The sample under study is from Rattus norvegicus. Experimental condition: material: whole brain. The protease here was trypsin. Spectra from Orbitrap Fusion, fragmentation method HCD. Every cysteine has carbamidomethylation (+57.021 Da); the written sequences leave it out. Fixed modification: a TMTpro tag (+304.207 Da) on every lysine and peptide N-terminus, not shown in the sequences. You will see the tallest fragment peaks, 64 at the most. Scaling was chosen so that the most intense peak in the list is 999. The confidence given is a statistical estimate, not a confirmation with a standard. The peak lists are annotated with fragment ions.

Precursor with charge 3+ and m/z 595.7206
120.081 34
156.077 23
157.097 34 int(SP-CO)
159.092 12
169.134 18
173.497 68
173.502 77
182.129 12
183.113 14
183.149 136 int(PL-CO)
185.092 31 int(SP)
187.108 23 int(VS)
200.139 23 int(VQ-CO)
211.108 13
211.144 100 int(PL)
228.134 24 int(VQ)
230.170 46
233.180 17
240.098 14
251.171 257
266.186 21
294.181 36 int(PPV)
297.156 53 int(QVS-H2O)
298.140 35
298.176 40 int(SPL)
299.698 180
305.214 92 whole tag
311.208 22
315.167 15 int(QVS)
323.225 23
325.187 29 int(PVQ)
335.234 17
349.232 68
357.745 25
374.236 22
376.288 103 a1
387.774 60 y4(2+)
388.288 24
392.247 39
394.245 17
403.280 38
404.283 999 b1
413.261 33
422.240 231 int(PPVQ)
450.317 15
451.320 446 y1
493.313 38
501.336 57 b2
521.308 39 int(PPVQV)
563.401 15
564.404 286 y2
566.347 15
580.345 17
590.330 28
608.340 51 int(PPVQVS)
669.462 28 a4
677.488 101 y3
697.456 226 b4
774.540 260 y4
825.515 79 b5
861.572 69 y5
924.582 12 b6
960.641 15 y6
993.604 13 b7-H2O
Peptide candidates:
1. VPPVQVSPLIK (0.99)
Modified residues: only the fixed ones
Theoretical neutral mass: 1784.1421 Da
Cleavages seen: 9 of 10
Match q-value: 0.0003
Protein: ATP synthase F(0) complex subunit e, mitochondrial (Atp5me, P29419)
Protein positions: 2-12
Neutral mass: 1784.140 Da